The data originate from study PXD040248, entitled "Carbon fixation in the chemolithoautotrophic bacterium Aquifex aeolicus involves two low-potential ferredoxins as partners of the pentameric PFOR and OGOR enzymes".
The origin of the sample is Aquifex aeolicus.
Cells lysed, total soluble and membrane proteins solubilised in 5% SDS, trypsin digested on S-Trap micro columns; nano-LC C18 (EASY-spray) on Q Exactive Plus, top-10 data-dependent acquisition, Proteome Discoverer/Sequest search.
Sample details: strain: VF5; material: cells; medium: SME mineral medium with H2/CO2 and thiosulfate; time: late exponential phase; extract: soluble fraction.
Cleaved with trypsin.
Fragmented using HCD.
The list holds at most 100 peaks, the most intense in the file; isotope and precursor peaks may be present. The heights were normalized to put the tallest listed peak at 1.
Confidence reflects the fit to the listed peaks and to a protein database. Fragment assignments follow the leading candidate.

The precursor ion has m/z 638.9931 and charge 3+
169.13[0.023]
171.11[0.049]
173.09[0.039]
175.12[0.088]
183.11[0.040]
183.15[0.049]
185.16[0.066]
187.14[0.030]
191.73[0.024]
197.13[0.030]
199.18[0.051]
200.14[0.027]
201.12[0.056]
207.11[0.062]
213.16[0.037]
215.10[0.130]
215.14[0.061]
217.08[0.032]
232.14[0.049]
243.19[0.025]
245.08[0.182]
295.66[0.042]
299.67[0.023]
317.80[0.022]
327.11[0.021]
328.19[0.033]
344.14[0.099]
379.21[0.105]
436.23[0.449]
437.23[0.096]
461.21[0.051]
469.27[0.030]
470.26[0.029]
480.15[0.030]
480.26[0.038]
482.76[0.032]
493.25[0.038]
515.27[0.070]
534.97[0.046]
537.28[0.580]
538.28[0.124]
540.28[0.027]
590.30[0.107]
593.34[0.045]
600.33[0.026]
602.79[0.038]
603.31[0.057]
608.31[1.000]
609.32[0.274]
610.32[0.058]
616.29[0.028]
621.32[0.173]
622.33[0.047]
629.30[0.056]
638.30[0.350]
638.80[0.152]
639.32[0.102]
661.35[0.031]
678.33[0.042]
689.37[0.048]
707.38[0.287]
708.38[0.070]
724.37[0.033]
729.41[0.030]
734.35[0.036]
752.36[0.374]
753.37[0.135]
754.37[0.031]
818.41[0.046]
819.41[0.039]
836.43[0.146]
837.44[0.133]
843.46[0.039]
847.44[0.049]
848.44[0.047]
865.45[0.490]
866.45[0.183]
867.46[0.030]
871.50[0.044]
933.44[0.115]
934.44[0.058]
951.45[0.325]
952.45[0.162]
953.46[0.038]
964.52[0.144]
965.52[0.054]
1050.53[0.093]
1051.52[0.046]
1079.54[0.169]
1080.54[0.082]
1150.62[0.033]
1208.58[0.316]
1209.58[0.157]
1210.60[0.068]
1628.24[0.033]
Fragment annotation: 175.12 [y1 +R] | 232.14 [y2 +G] | 379.21 [y3 +F] | 436.23 [y4 +G] | 537.28 [y5 +T] | 608.31 [y6 +A] | 707.38 [y7 +V] | 836.43 [y8 +E] | 951.45 [y9 +D] | 621.32 [b5] | 752.36 [b6 +M] | 865.45 [b7 +I] | 964.52 [b8 +V] | 482.76 [b8^2] | 1079.54 [b9 +D] | 540.28 [b9^2] | 1208.58 [b10 +E] | 590.30 [y6-18] | 295.66 [y6-18^2] | 689.37 [y7-18] | 818.41 [y8-18] | 933.44 [y9-18] | 734.35 [b6-18] | 847.44 [b7-18] | 724.37 [a6] | 171.11 [internal VA] | 173.09 [internal AT] | 185.16 [internal IV-28] | 187.14 [internal TL-28] | 197.13 [internal TL-18] | 213.16 [internal IV] | 215.14 [internal TL] | 217.08 [internal DT] | 245.08 [internal DE] | 328.19 [internal IVD] | 344.14 [internal VDE] | 461.21 [internal DTLM] | 437.23 [y4 M+1] | 538.28 [y5 M+1] | 609.32 [y6 M+1] | 610.32 [y6 M+2] | 622.33 [b5 M+1] | 708.38 [y7 M+1] | 753.37 [b6 M+1] | 754.37 [b6 M+2] | 819.41 [y8-18 M+1] | 866.45 [b7 M+1] | 867.46 [b7 M+2] | 934.44 [y9-18 M+1] | 952.45 [y9 M+1] | 953.46 [y9 M+2] | 965.52 [b8 M+1] | 1080.54 [b9 M+1] | 1209.58 [b10 M+1]
Proposed sequence: KYDTLMIVDEVATGFGR (confidence 0.99)
Modified residues: none | Elemental formula: C85H135N21O27S | Monoisotopic mass: 1913.9557 Da | Precursor error: +0.9 ppm | Matched intensity: 77% | Bond coverage: 12 of 16 | Source protein: Adenosylmethionine-8-amino-7-oxononanoate aminotransferase (bioA, O66557)